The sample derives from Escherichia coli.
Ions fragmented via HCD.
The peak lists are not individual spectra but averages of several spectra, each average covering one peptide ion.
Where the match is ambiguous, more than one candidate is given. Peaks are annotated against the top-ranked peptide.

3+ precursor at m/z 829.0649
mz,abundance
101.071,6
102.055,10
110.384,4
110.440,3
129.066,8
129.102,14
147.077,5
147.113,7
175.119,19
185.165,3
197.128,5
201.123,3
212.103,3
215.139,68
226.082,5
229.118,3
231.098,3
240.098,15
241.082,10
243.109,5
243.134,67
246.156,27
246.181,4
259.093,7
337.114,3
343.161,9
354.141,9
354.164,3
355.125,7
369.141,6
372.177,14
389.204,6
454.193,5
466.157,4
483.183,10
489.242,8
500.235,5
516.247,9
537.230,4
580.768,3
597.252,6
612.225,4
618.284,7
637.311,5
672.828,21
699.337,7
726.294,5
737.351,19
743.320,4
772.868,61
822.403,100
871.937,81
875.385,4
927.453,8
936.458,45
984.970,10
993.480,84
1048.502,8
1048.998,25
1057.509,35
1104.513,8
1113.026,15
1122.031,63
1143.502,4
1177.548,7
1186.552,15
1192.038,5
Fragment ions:
  175.119 y1
  246.156 y2
  489.242 y4
  618.284 y5
  875.385 y7
  516.247 y8 2+
  580.768 y9 2+
  637.311 y10 2+
  672.828 y11 2+
  737.351 y12 2+
  772.868 y13 2+
  822.403 y14 2+
  871.937 y15 2+
  936.458 y16 2+
  993.480 y17 2+
  1057.509 y18 2+
  1122.031 y19 2+
  1186.552 y20 2+
  243.134 b2
  372.177 b3
  500.235 b4
  743.320 b6
  1143.502 y9-NH3
  927.453 y16-H2O 2+
  984.970 y17-NH3 2+
  1048.502 y18-H2O 2+
  1048.998 y18-NH3 2+
  1113.026 y19-H2O 2+
  1177.548 y20-H2O 2+
  354.164 b3-H2O
  597.252 b5-NH3
  726.294 b6-NH3
  215.139 a2
  201.123 internal EV-CO
  229.118 internal EV
  231.098 internal EE-CO
  241.082 internal EE-H2O
  243.109 internal QN
  259.093 internal EE
  343.161 internal NEV
  101.071 Q immonium
  102.055 E immonium
Top hit: LEEQNEVVAEAIERQEENEAR
Est. probability: 99%
Mods: none
Calculated mass: 2484.1728 Da
Intensity explained: 85%
Order taken from the database: Q15-E16, N18-E19